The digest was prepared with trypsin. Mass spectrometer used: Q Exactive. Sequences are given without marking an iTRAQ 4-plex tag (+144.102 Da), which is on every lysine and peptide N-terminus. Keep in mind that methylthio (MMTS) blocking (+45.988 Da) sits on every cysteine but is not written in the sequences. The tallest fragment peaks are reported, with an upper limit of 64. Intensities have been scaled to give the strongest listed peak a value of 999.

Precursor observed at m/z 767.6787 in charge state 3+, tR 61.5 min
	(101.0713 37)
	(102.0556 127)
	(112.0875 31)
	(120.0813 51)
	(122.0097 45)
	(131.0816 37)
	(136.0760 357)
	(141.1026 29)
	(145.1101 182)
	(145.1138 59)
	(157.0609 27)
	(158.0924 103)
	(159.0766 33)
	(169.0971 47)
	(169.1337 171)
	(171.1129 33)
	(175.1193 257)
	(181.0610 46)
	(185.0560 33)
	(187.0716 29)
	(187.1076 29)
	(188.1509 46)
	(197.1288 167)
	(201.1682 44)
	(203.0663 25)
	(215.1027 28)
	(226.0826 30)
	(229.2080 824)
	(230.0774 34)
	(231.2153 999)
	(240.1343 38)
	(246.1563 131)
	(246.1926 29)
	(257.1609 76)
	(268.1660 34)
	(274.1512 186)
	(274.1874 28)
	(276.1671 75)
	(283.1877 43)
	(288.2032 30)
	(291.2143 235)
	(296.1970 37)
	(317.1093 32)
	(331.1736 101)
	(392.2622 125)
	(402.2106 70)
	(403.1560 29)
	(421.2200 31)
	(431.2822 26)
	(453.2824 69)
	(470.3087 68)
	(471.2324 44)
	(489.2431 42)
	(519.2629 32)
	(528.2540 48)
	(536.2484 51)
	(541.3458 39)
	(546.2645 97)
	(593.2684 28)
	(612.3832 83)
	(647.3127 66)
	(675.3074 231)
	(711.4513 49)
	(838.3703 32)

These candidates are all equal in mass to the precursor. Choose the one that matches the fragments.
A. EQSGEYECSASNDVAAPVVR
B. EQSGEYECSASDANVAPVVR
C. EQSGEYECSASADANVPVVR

Pick A, EQSGEYECSASNDVAAPVVR. In terms of matched b and y ions, the counts are 12 for A, 10 for B and 9 for C.

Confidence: 0.99
Identified fragments:
175.1193,y1
274.1874,y2
470.3087,y4
541.3458,y5
612.3832,y6
711.4513,y7
274.1512,b1
402.2106,b2
489.2431,b3
546.2645,b4
675.3074,b5
838.3703,b6
158.0924,y1-NH3
257.1609,y2-NH3
453.2824,y4-NH3
471.2324,b3-H2O
528.2540,b4-H2O
246.1563,a1
647.3127,a5
240.1343,int(AAP)
268.1660,int(APV)
296.1970,int(PVV)
317.1093,int(SND)
101.0713,immonium Q
102.0556,immonium E
112.0875,immonium R-NH3
136.0760,immonium Y
145.1101,tag ion